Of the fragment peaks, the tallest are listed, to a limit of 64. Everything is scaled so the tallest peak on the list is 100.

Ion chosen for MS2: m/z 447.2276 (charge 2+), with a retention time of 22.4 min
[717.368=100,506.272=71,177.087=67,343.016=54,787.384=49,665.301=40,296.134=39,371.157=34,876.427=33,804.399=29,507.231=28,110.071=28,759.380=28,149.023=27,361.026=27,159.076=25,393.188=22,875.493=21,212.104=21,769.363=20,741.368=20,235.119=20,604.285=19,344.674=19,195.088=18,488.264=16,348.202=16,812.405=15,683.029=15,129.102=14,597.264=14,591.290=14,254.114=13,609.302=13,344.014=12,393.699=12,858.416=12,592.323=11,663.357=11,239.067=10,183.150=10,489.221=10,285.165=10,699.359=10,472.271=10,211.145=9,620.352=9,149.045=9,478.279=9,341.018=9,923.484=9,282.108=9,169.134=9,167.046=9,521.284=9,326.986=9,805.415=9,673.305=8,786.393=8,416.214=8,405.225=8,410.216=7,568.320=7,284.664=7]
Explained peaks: y2+ +SA at 177.087, b2+ +LP at 211.145, b3+ +H at 348.202, b4+ +G at 405.225, b5+ +T at 506.272, b7+ +PN at 717.368, b8+ +S at 804.399, y2-H2O+ at 159.076, y4-NH3+ at 371.157, y7-H2O+ at 665.301, b5-H2O+ at 488.264, b7-H2O+ at 699.359, b8-H2O+ at 786.393, b8-H2O++ at 393.699, a2+ at 183.150, a5+ at 478.279, int HG at 195.088, int PN at 212.104, int PH at 235.119, int HGT at 296.134, int PHGT at 393.188, int PHGTPN at 604.285, imm. H at 110.071
Peptide matches:
* LPHGTPNSA: 99%
PTMs: none
Molecular formula: C38H60N12O13
Error: +0.4 ppm
Taxon: Homo sapiens
Order taken from the database: L1-P2, P6-N7

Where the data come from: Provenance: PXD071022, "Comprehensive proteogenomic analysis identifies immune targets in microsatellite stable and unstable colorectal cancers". The sample was taken from Homo sapiens. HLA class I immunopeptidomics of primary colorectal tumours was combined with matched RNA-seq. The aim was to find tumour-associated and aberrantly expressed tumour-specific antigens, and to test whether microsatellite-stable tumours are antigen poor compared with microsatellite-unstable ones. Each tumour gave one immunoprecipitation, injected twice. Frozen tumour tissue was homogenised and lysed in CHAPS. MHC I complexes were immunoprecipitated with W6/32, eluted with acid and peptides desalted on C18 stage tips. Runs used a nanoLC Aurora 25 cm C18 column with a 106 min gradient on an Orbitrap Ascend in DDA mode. Recorded for this sample: material: primary tumor tissue (colon); clinical group: colorectal adenocarcinoma; extract: HLA class I peptides (W6/32 immunoprecipitation). The analysis was done without digesting the sample with a protease. The instrument was Orbitrap Ascend.